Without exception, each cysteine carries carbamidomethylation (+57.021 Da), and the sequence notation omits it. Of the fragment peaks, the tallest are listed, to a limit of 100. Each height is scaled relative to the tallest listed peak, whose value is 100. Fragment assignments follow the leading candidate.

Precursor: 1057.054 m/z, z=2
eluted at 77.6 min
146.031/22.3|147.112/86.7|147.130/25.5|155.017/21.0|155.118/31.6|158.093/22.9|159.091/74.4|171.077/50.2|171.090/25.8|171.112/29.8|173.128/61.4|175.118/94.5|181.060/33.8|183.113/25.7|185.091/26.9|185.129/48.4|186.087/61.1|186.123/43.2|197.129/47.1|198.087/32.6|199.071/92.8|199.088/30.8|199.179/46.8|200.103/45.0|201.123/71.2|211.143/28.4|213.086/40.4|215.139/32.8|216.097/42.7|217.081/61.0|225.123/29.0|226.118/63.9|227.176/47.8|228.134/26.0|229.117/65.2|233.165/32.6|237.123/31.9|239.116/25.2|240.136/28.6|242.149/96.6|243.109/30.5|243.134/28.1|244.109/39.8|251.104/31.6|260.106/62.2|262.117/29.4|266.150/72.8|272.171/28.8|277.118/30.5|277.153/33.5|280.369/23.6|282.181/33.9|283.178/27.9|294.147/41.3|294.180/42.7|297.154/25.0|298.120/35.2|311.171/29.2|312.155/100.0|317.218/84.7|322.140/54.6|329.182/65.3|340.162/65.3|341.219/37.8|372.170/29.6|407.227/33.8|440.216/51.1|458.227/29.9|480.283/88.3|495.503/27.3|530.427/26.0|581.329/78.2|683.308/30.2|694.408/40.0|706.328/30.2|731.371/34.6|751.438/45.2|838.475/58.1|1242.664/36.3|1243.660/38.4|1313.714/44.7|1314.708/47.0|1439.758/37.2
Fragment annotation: 147.11: y(1) +K, 317.22: y(3) +GL, 480.28: y(4) +Y, 581.33: y(5) +T, 694.41: y(6) +L, 751.44: y(7) +G, 838.48: y(8) +S, 1242.66: y(12), 1313.71: y(13) +A, 217.08: b(2) +ES, 458.23: b(4) +LQ, 199.07: b(2)-H2O, 312.16: b(3)-H2O, 440.22: b(4)-H2O, 683.31: b(6)-H2O, 200.10: internal-AAG, 228.13: internal-GVA, 242.15: internal-VAA, 311.17: internal-SLQ-H2O, 322.14: internal-TYG, 329.18: internal-SLQ, 159.09: imm(W), 1243.66: y(12) iso1, 1314.71: y(13) iso1
Sequences that fit:
1. ESLQWGVAAGLYSGLTYGLK: high, 99%
Mods: none
Explained intensity: 38%
Bonds covered: 11 of 19
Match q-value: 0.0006
Measured neutral mass: 2112.093 Da

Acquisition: Digest: trypsin. Fragmentation used: HCD.